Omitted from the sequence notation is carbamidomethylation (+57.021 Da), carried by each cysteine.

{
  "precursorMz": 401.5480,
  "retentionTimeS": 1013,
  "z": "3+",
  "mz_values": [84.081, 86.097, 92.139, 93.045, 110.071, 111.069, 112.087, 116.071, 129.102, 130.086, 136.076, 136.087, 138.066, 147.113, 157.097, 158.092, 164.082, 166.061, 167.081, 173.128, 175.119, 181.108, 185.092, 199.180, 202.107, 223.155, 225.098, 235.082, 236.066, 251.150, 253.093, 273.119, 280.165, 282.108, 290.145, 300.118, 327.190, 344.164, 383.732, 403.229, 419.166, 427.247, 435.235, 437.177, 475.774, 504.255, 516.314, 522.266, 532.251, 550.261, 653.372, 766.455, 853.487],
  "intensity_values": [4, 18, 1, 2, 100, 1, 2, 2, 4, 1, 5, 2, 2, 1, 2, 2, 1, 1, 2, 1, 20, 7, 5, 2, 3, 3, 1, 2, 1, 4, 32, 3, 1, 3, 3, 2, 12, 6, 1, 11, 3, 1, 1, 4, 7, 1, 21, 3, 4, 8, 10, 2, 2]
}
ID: HDPSIHLIDR 99%
Mods: none
Chemical formula: C52H83N17O16
Precursor error: +1.5 ppm
Bond coverage: 8 of 9
From protein: LUD domain-containing protein (RIL182_01604, C7G828)
Protein positions: 69-78
Organism: Roseburia intestinalis
Precursor neutral mass: 1201.622 Da
Order not shown by the fragments: H1-D2
Identified fragments: 175.119 (y(1)), 290.145 (y(2)), 403.229 (y(3)), 516.314 (y(4)), 653.372 (y(5)), 327.190 (y(5)^2), 766.455 (y(6)), 383.732 (y(6)^2), 853.487 (y(7)), 427.247 (y(7)^2), 475.774 (y(8)^2), 253.093 (b(2)), 437.177 (b(4)), 550.261 (b(5)), 344.164 (b(6)^2), 158.092 (y(1)-NH3), 273.119 (y(2)-NH3), 235.082 (b(2)-H2O), 419.166 (b(4)-H2O), 532.251 (b(5)-H2O), 225.098 (a(2)), 522.266 (a(5)), 157.097 (PS-CO internal), 167.081 (PS-H2O internal), 185.092 (PS internal), 223.155 (IH-CO internal), 251.150 (IH internal), 282.108 (DPS-H2O internal), 300.118 (DPS internal), 435.235 (PSIH internal), 86.097 (immonium L/I), 110.071 (immonium H), 112.087 (immonium R-NH3)

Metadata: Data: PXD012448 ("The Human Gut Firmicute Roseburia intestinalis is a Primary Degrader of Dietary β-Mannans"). The material is from Roseburia intestinalis L1-82. Mid-exponential cultures; bead-beating lysis, TCA precipitation, SDS-PAGE cut into five slices, in-gel tryptic digestion, C18 ZipTip desalting; nanoLC-MS/MS on Q Exactive; MaxQuant label-free quantification. Recorded for this sample: strain: L1-82; genome: PRJNA30005; medium: YCFA with 0.5% glucose; time: mid-exponential phase. Proteolytic enzyme: trypsin. Spectra from Q Exactive, fragmentation method HCD.